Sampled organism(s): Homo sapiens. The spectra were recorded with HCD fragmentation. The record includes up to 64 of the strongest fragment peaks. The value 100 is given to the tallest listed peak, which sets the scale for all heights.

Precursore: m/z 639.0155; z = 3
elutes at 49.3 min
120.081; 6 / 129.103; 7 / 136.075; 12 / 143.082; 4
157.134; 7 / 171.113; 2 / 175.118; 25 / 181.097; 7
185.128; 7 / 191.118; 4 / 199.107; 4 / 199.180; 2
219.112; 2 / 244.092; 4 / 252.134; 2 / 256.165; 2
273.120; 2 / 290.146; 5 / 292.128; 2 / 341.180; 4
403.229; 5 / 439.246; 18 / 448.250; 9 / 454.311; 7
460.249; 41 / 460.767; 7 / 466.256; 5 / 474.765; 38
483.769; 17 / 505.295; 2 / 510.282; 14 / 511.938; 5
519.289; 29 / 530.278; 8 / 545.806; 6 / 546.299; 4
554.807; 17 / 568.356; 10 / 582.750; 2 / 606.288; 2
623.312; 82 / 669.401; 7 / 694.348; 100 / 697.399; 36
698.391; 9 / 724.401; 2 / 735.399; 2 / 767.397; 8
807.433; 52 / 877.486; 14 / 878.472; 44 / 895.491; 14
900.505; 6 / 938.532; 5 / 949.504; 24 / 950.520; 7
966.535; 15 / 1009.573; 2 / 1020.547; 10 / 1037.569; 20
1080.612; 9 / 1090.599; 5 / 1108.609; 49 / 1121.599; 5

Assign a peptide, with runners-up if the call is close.
[Carbamyl]-LPIINEATAAAIAYGLDR
Estimated confidence: 0.99

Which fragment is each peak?
694.35 (y6), 623.31 (y5), 807.43 (y7), 1108.61 (b11), 878.47 (y8), 460.25 (y4), 175.12 (y1), 949.50 (y9), 1037.57 (b10), 966.54 (b9), 895.49 (b8), 877.49 (b8-H2O), 136.08 (Y immonium), 1020.55 (y10), 157.13 (internal AI-CO), 129.10 (a1), 185.13 (internal AI), 403.23 (y3), 1121.60 (y11), 1090.60 (b11-H2O), 466.26 (y9-H2O 2+), 290.15 (y2), 938.53 (a9), 143.08 (internal AA), 244.09 (internal NE), 606.29 (y5-NH3), 273.12 (y2-NH3), 292.13 (internal AYG), 171.11 (internal GL), 256.17 (internal AAI)

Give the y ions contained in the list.
y1, y2, y3, y4, y5, y6, y7, y8, y9, y10 and y11.